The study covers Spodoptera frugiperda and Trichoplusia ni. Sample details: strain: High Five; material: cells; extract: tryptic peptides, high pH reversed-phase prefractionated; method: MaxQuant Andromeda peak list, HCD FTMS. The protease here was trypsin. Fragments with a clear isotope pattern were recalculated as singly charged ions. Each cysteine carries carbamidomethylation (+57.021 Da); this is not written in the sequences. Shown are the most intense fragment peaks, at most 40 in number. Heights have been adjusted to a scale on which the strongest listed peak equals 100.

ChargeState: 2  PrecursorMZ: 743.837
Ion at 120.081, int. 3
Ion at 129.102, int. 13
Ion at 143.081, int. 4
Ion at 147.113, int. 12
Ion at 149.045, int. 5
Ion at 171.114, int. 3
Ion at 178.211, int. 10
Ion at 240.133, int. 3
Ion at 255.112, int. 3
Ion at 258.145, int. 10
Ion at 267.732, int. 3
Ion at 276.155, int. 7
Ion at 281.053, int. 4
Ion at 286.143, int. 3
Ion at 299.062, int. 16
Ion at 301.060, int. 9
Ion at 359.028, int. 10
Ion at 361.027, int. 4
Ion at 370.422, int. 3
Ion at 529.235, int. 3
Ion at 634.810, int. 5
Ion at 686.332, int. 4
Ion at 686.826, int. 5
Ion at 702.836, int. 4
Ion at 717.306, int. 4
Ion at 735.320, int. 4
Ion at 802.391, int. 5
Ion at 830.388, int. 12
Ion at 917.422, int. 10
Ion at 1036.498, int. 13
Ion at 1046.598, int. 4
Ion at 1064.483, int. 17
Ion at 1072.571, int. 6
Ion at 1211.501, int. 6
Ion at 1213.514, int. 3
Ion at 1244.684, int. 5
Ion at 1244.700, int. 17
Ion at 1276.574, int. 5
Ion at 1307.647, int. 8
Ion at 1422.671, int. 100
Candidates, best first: {"DRQEGMISFM(ox)EK": 0.99}
Matched intensity: 34% | Bond coverage: 8 of 11 | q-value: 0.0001 | Neutral mass: 1485.659 Da
What each peak is:
120.081	imm. F
129.102	y1-H2O
147.113	y1
255.112	b2-NH3
258.145	y2-H2O
276.155	y2
529.235	b4
686.332	y11++
717.306	b6
735.320	precursor-NH3++
802.391	a7
830.388	b7
917.422	b8
1064.483	b9
1211.501	b10
1307.647	y11-CH4SO